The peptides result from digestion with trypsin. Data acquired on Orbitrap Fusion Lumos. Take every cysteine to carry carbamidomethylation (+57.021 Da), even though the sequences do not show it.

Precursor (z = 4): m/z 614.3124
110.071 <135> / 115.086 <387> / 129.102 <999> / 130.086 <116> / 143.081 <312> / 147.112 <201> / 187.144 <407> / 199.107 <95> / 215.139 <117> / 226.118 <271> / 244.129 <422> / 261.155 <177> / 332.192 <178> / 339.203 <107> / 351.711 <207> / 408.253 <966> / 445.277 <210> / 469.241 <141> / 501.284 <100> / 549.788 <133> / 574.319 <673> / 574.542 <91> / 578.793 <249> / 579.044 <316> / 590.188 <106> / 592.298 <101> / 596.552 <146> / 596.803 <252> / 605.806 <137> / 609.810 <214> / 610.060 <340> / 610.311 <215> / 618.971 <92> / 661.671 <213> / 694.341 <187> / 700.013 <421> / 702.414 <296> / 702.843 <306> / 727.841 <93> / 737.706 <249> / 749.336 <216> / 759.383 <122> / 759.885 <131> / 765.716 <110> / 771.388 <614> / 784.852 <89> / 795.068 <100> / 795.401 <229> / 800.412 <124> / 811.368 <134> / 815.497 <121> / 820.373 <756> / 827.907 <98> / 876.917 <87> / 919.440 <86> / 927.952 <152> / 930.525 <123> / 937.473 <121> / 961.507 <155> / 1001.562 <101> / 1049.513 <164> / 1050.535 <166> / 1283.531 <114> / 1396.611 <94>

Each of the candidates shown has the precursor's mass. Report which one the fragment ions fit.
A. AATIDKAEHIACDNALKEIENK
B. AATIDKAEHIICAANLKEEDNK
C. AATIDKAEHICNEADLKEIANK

Candidate C, AATIDKAEHICNEADLKEIANK. b and y ions matched to peaks: 18 for A, 18 for B and 30 for C.

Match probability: 99%
Explained peaks:
y1-H2O	129.102
y7++	408.253
b15++	820.373
y5	574.319
y20+++	771.388
b3	244.129
y18+++	700.013
internal TI-CO	187.144
a2	115.086
prec-NH3++++	610.060
y20++++ 13C	579.044
b2	143.081
y12++	702.843
y6	702.414
b3-H2O	226.118
y21++++ 13C	596.803
y20++++	578.793
y19+++	737.706
y21+++ 13C	795.401
prec-NH3++++ 13C	610.311
prec-H2O++++	609.810
y17+++	661.671
y4	445.277
y6++	351.711
y1	147.112
y3	332.192
y2	261.155
y18++	1049.513
y16++	927.952
y21++++	596.552
b9++	469.241
imm(H)	110.071
b15-H2O++	811.368
y13++ 13C	759.885
b8	800.412
y8	930.525
y13++	759.383
b9	937.473
y7	815.497
internal TI	215.139
y1-NH3	130.086
b4-H2O	339.203
y9	1001.562
y9++	501.284
y21+++	795.068
y14++	827.907
y16+++	618.971
b16++	876.917
y16-NH3++	919.440